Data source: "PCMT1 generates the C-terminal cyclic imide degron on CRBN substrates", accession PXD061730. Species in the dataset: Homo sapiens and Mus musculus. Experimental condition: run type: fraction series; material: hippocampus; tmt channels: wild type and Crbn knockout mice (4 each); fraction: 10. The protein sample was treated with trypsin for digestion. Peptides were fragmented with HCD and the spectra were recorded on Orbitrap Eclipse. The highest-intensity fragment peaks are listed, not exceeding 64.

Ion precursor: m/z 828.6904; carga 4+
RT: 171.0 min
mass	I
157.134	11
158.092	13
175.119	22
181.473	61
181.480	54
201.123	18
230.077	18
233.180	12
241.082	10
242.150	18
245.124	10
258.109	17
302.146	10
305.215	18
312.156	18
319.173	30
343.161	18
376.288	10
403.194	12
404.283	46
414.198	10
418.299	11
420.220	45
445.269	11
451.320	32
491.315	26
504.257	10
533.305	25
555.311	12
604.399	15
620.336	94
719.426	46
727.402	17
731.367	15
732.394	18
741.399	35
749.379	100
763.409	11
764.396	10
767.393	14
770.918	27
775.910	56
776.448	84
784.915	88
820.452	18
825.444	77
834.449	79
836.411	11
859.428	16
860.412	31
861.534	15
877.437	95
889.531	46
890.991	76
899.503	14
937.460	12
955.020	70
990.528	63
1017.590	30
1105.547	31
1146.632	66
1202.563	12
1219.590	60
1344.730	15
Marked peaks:
175.119 y_1
319.173 y_3
420.220 y_4
533.305 y_5
620.336 y_6
749.379 y_7
877.437 y_8
990.528 y_9
1105.547 y_10
1219.590 y_11
404.283 b_1
491.315 b_2
604.399 b_3
719.426 b_4
776.448 b_5
889.531 b_6
1017.590 b_7
1146.632 b_8
1344.730 b_10
741.399 b_11^2+
784.915 b_12^2+
834.449 b_13^2+
890.991 b_14^2+
955.020 b_15^2+
158.092 y_1-NH3
245.124 y_2-NH3
302.146 y_3-NH3
403.194 y_4-NH3
731.367 y_7-H2O
859.428 y_8-H2O
860.412 y_8-NH3
1202.563 y_11-NH3
732.394 b_11-H2O^2+
775.910 b_12-H2O^2+
825.444 b_13-H2O^2+
376.288 a_1
861.534 a_6
201.123 int. SL
230.077 int. ND
242.150 int. LQ
258.109 int. QE
343.161 int. LND
414.198 int. DGLQ
305.215 cleaved tag
Proposed peptide: (+304.21)-VSLDGLQEPTHSVLQALNDLQESLTGSR (confident, 99%)
Molecular formula: C135[13C]7H236N38[15N]2O50
Calculated monoisotopic mass: 3310.7330 Da
Mass error: -0.1 ppm
Bond coverage: 24 of 27
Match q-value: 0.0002
Source protein: Armadillo repeat-containing protein 6 (Armc6, Q8BNU0)
Protein positions: 54-81
Organism: Mus musculus
Order not shown by the fragments: P9-T10, A16-L17, G26-S27